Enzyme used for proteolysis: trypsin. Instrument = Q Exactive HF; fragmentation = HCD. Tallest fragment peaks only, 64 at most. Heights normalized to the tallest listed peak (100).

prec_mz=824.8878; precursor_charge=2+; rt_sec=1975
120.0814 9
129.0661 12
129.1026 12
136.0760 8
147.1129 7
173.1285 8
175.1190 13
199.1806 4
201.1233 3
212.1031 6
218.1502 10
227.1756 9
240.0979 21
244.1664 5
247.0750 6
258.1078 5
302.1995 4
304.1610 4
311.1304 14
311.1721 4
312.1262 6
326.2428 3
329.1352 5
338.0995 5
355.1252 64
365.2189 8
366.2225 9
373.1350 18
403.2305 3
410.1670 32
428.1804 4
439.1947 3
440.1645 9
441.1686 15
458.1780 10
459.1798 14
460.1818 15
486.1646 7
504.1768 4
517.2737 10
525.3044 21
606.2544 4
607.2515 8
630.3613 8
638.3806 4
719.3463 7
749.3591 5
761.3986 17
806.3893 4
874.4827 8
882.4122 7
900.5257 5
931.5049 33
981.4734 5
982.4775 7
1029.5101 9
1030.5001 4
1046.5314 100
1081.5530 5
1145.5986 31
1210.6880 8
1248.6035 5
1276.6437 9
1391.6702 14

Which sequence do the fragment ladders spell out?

The precursor, m/z 824.8878 with charge state 2+, has neutral mass 1647.761 Da.

Reading the y ions from the C-terminus, with water plus a proton (19.018) as the start:
y1 175.1190: +156.1012 = R
y2 304.1610: +129.0420 = E
y3 403.2305: +99.0695 = V
y4 517.2737: +114.0432 = N
y5 630.3613: +113.0876 = L/I
y6 761.3986: +131.0373 = M
y7 874.4827: +113.0841 = L/I
y8 931.5049: +57.0222 = G
y9 1046.5314: +115.0265 = a mass that would fit D
y10 1145.5986: +99.0672 = V
y11 1276.6437: +131.0451 = M
y12 1391.6702: +115.0265 = D
MH+ exceeds the last y ion by 257.10, corresponding to a gap (could be A + W, or C(+57.02) + P, or E + Q, in either order)

b series read N-terminus first; origin at a proton (1.007):
b2 258.1078: +257.1005 = a gap (could be A + W, or C(+57.02) + P, or E + Q, in either order)
b3 373.1350: +115.0272 = D
b4 504.1768: +131.0418 = M

So far the sequence reads [257.1005 Da]DMV[115.0265 Da]GLMLNVER, with masses in place of the unread parts. I and L are not distinguished.

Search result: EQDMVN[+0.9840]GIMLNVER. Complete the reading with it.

EQ weighs 257.101, for the gap of 257.1005.
N[+0.9840] weighs 115.027, for the gap of 115.0265.
The whole peptide comes to 1647.760 Da, against 1647.761 measured.

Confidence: very strong
Interpreted peaks: y9 1046.5314, b3-18 355.1252, y8 931.5049, y10 1145.5986, b2-18 240.0979, b3 373.1350, y6 761.3986, y12 1391.6702, y1 175.1190, y4 517.2737, y9-17 1029.5101, y11 1276.6437, y5 630.3613, y7 874.4827, b4-18 486.1646, int. DM 247.0750, b2 258.1078, b4 504.1768, y2 304.1610, y3 403.2305